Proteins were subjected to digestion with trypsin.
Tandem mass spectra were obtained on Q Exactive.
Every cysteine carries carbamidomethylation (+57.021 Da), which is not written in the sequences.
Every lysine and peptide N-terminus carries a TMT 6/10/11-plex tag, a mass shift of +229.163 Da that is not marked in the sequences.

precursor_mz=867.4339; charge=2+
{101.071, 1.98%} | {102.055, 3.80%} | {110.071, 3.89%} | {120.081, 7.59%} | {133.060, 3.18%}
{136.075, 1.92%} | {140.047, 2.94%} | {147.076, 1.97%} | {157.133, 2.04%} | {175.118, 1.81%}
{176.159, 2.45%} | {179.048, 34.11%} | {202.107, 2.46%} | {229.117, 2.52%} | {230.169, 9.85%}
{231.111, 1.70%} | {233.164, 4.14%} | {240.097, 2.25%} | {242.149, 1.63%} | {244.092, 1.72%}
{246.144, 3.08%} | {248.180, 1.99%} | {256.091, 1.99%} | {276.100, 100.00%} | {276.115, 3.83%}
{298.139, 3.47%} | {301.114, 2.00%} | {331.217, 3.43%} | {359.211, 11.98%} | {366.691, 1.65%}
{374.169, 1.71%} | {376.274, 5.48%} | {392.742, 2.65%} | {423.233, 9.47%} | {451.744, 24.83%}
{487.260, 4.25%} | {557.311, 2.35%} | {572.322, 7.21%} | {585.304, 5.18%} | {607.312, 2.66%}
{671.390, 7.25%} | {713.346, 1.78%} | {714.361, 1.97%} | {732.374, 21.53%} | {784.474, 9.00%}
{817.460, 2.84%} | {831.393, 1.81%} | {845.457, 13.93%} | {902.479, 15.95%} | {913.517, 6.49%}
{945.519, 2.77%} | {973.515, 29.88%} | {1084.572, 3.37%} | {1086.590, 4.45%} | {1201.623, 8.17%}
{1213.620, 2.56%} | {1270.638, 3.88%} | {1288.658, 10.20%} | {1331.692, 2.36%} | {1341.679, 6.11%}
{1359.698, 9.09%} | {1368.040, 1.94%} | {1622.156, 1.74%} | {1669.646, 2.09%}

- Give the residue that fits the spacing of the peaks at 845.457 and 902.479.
  Between the peaks lies a gap of 57.022, matching glycine (G), for which the residue mass is 57.021.

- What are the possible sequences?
  EPEFIGAIDSAVPC
Certainty: almost certain

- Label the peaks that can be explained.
  102.055 -> immonium E, 120.081 -> immonium F, 179.048 -> y1, 229.117 -> ID internal, 230.169 -> tag ion, 242.149 -> IGA internal, 276.100 -> y2, 331.217 -> a1, 359.211 -> b1, 374.169 -> PEF internal, 557.311 -> a3, 585.304 -> b3, 714.361 -> b4-H2O, 732.374 -> b4, 817.460 -> a5, 845.457 -> b5, 902.479 -> b6, 945.519 -> a7, 973.515 -> b7, 1086.590 -> b8, 1201.623 -> b9, 1270.638 -> b10-H2O, 1288.658 -> b10, 1331.692 -> a11, 1341.679 -> b11-H2O, 1359.698 -> b11

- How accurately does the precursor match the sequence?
  m/z (calc) = 867.4345; error = -0.7 ppm.

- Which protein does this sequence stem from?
  Glutaminyl-peptide cyclotransferase (NEMVEDRAFT_v1g12286, A7SRT3), residues 96 to 109.